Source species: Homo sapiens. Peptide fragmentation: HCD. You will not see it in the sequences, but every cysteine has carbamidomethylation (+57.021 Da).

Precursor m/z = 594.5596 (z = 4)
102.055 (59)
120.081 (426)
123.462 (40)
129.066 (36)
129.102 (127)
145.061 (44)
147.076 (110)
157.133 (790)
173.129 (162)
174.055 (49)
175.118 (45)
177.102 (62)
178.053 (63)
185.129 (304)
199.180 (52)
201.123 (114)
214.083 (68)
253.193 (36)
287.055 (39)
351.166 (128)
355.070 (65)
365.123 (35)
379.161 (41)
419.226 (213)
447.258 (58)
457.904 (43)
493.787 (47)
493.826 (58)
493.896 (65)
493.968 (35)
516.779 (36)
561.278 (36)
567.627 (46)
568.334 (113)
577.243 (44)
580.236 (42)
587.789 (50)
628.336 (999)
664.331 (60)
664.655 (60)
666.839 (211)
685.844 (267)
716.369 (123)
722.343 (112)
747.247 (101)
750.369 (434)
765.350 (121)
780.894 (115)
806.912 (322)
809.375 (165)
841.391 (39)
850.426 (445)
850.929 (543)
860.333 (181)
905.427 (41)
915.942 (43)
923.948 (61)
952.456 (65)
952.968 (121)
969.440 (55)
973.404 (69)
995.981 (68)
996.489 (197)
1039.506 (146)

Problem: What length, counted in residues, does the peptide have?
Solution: The peptide is 21 residues long.

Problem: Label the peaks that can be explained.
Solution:
m/z 175.118: y1
m/z 628.336: y10++
m/z 419.226: y10+++
m/z 685.844: y11++
m/z 750.369: y12++
m/z 806.912: y13++
m/z 850.426: y14++
m/z 995.981: y17++
m/z 664.331: y17+++
m/z 1039.506: y18++
m/z 185.129: b2
m/z 157.133: a2
m/z 145.061: int(SG)
m/z 173.129: int(LS-CO)
m/z 201.123: int(LS)
m/z 379.161: int(SSGF)
m/z 102.055: imm(E)
m/z 120.081: imm(F)
m/z 850.929: y14++ M+1

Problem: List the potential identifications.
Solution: ALLSSGFSLEDPQTHANRIYR, 0.99

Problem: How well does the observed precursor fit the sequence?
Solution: Theoretical m/z 594.5580; mass error +2.7 ppm.